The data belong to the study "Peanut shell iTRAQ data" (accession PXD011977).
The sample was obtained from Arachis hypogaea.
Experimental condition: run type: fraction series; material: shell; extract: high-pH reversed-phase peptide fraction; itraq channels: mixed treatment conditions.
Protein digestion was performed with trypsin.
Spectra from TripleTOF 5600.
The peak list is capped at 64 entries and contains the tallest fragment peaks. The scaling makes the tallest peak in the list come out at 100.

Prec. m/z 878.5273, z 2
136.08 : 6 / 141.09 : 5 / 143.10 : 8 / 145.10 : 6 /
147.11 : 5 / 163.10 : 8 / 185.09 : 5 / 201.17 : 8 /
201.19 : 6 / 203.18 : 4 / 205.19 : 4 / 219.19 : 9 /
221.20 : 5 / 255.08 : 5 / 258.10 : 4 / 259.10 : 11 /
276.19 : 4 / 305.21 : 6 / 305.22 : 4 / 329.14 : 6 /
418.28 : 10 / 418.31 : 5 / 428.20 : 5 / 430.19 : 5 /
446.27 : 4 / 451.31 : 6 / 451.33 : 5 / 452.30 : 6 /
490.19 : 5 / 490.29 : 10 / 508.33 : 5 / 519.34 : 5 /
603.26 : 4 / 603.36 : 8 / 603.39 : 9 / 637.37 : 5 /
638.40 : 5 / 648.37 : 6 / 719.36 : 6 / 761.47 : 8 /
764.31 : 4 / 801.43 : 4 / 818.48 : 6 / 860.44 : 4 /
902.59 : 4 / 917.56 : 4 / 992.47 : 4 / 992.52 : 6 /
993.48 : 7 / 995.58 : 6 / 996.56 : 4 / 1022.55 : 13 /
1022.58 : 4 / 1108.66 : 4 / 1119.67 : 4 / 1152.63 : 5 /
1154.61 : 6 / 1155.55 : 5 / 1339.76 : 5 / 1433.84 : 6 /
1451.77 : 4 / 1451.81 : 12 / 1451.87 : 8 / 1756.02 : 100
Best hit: [iTRAQ8plex]-LTELGVTTWK[iTRAQ8plex] - probable
PTMs: an iTRAQ 8-plex tag on the N-terminus and an iTRAQ 8-plex tag on K10 | Theoretical neutral mass: 1755.0392 Da | Error: +0.5 ppm | Share of listed intensity explained: 10% | Bonds covered: 7 of 9 | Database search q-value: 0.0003
Fragment annotation: 451.31 y1 | 519.34 b2 | 648.37 b3 | 761.47 b4 | 818.48 b5 | 917.56 b6 | 995.58 y6 | 1108.66 y7 | 1119.67 b8